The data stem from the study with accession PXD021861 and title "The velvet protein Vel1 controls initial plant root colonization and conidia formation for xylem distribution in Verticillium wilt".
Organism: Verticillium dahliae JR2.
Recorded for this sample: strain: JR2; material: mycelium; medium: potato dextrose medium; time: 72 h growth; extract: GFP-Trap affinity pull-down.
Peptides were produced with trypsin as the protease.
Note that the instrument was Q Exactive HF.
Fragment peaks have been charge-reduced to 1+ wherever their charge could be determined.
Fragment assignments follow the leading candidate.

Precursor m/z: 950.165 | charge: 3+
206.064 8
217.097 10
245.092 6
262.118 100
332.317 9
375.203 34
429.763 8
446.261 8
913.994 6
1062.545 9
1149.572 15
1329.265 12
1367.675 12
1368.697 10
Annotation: y4 = 446.261, y10 = 1062.545, y11 = 1149.572, y13 = 1367.675, b2 = 262.118, b3 = 375.203, b12 = 1368.697, b2-NH3 = 245.092
ID: FNILLDDVSLTHLAFSPEFTAAVEAK, 0.90
Formula: C132H202N30O40
Calculated monoisotopic mass: 2847.4695 Da
Backbone bonds with an ion: 7 of 25
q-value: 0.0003